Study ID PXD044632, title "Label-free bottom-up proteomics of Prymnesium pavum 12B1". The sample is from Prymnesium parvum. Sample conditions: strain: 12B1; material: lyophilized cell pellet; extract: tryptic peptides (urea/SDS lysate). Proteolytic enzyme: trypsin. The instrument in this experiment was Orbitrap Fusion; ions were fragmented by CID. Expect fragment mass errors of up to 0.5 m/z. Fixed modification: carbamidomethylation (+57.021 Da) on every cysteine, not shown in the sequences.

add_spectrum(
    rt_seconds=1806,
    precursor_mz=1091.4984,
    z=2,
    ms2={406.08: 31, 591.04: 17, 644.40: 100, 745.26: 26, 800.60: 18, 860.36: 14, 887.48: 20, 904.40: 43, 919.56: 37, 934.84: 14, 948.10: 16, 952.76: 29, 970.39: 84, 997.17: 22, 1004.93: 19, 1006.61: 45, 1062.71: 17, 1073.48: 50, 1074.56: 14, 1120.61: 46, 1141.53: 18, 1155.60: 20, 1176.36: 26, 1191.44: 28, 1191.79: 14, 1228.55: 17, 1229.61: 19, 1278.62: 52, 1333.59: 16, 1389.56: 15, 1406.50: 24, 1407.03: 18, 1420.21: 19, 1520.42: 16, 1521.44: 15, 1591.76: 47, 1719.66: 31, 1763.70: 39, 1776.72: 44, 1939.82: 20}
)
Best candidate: NQYGQGQQSANSSSTPKPTTT
ID confidence: 99%
Also possible: none
Chemical formula: C88H140N28O37
Calculated mass: 2180.9934 Da
Precursor error: -5.1 ppm
Intensity explained: 72%
Backbone bonds with an ion: 13 of 20
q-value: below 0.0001
From protein: non-specific serine/threonine protein kinase (AB1Y20_011094, A0AB34ILM8)
Location: 297-317
Matched peaks:
  644.40 y6
  970.39 y19 2+
  1278.62 y13
  1591.76 y16
  1120.61 y11
  1006.61 y10
  1776.72 y18
  904.40 b8
  1763.70 b17
  919.56 y9
  406.08 b3
  1719.66 y17
  1191.44 y12
  745.26 y7
  1176.36 b11
  1406.50 y14
  887.48 b8-NH3
  1939.82 y19
  591.04 b5
  1520.42 b15-H2O
  1333.59 b13-NH3
  1521.44 b15-H2O M+1
  1389.56 y14-NH3
  860.36 y17 2+